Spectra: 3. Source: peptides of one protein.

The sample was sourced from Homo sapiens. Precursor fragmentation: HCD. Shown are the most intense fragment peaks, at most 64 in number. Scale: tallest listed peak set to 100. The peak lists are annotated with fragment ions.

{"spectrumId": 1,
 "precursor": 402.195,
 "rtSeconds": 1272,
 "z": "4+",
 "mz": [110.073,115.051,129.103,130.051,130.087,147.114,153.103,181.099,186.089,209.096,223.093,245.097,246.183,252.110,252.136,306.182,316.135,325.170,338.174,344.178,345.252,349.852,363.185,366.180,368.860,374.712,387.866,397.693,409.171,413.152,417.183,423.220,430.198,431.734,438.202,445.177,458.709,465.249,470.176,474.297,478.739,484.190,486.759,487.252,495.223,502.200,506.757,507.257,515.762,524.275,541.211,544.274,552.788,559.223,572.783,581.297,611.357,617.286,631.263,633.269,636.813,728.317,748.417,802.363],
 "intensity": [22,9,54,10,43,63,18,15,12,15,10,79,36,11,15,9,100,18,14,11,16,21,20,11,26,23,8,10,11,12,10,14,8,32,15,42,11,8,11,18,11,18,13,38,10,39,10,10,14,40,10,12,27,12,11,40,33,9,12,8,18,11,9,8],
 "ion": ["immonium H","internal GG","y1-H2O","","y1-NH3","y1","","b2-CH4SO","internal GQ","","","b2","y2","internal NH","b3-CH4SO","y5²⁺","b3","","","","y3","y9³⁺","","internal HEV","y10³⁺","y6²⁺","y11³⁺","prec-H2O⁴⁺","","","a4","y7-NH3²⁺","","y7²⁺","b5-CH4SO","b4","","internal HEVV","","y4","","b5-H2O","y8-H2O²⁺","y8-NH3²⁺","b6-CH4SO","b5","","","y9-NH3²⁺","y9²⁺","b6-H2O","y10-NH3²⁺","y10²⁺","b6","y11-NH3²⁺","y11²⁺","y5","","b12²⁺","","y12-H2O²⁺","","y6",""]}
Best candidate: PM(ox)AEGGGQNHHEVVK (confidence 99%)

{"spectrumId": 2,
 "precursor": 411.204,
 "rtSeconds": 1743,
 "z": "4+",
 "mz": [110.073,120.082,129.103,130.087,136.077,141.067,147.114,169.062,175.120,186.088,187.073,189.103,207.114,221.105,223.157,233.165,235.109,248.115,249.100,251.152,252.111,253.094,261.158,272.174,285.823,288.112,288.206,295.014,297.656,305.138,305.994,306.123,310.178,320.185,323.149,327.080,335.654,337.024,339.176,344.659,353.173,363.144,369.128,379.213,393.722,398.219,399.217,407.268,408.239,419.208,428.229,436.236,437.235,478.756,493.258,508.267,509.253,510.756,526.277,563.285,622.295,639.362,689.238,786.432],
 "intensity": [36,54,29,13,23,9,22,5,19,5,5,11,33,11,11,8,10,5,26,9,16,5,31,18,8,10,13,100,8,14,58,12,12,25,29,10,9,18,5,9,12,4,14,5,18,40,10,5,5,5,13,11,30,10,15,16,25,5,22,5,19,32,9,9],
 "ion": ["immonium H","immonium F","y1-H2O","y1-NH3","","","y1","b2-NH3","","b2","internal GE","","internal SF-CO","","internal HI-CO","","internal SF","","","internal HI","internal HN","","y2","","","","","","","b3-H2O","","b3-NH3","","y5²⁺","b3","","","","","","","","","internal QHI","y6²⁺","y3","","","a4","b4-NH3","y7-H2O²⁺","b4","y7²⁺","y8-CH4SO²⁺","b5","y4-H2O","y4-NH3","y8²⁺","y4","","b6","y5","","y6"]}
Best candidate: GQHIGEM(ox)SFLQHNK (confidence 99%)

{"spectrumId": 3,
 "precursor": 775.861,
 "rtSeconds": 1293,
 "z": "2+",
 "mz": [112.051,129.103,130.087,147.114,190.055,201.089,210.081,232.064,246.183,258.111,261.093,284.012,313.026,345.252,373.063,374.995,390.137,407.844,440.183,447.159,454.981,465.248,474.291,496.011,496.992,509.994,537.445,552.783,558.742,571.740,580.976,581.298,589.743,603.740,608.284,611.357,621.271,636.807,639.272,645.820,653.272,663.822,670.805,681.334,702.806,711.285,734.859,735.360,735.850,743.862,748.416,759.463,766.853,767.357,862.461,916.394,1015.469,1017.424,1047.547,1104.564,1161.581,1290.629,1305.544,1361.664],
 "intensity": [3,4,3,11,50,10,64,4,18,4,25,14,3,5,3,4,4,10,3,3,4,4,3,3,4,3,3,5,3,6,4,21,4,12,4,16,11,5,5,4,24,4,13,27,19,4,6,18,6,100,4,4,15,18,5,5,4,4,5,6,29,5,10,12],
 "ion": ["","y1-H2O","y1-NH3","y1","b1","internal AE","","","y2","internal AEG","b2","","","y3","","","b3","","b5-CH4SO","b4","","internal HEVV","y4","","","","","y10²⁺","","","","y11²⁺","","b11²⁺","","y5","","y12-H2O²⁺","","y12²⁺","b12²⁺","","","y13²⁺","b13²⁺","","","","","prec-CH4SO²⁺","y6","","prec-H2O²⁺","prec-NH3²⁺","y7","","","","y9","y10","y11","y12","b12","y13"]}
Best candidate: (ac)-M(ox)AEGGGQNHHEVVK (confidence 99%)

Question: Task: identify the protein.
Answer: Vascular endothelial growth factor A, long form (VEGFA, P15692).

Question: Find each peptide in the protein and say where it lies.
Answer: PMAEGGGQNHHEVVK (208-222), MAEGGGQNHHEVVK (209-222), GQHIGEMSFLQHNK (294-307).

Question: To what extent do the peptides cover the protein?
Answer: 29 of 395 residues, which is 7%.